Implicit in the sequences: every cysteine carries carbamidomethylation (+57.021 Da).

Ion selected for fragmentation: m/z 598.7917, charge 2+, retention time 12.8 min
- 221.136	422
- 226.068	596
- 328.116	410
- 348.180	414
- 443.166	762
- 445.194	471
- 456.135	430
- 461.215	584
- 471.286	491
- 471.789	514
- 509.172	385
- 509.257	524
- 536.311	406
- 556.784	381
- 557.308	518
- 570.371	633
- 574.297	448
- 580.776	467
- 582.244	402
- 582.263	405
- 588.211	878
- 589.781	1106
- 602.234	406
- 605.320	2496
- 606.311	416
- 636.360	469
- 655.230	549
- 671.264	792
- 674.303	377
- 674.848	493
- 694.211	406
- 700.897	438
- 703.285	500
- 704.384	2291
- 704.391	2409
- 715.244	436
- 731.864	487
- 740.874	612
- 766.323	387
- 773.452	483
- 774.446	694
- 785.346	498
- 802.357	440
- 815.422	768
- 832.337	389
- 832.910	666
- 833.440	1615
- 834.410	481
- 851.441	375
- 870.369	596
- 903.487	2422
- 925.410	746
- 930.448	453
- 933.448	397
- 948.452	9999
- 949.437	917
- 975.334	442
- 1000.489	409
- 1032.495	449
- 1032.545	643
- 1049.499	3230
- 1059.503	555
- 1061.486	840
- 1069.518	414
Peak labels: y5 at 605.320, y6 +V at 704.384, y7 +E at 833.440, y8 +D at 948.452, y9 +T at 1049.499, y7-H2O at 815.422, y8-H2O at 930.448, b6-H2O at 703.285, prec-H2O²⁺ at 589.781, internal TDEV at 445.194
Best match: FTDEVEDLTK (near certain)
PTMs: none | Molecular formula: C52H81N11O21 | Theoretical neutral mass: 1195.5608 Da | Error: +6.7 ppm | Bonds covered: 5 of 9 | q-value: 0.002 | Stretches of unproven order: E6-K10

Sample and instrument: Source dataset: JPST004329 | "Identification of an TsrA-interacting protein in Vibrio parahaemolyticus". Conditions of this sample: organism: Vibrio parahaemolyticus; strain: RIMD2210633. The protease here was trypsin.